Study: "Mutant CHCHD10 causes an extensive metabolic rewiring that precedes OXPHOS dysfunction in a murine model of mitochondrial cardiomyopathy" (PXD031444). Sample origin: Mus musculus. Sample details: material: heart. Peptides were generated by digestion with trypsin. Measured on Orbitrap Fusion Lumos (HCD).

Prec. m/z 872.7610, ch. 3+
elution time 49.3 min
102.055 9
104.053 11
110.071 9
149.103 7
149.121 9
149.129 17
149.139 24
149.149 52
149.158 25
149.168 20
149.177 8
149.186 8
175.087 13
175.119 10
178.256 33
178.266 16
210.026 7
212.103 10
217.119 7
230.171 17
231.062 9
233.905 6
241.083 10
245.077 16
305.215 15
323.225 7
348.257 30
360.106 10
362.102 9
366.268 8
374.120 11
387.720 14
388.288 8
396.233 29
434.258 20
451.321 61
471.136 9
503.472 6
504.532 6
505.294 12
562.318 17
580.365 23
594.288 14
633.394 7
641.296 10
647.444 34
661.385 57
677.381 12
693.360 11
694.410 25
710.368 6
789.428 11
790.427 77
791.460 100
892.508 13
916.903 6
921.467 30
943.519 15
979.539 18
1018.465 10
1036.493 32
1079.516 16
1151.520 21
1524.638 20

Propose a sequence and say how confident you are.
{"(tmtpro)-EAGVEMDDEEDLSTPNEK(tmtpro)": "highly likely, 90%"}

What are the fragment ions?
  451.321 y1
  580.365 y2
  694.410 y3
  791.460 y4
  396.233 y4(2+)
  892.508 y5
  979.539 y6
  434.258 b1
  505.294 b2
  562.318 b3
  661.385 b4
  790.427 b5
  921.467 b6
  1036.493 b7
  1151.520 b8
  1524.638 b11
  677.381 y3-NH3
  387.720 y4-NH3(2+)
  633.394 a4
  212.103 int(PN)
  231.062 int(DD)
  245.077 int(DE)
  360.106 int(DDE)
  362.102 int(MDD)
  374.120 int(DEE)
  102.055 Imm-E
  104.053 Imm-M
  305.215 intact tag

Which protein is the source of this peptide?
Aspartate--tRNA ligase, cytoplasmic (Dars1, Q922B2), residues 357 to 374.

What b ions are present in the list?
b1, b2, b3, b4, b5, b6, b7, b8 and b11.

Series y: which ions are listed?
y1, y2, y3, y4, y5 and y6.

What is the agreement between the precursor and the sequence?
Error in ppm: +7.9 (calculated m/z 872.7541).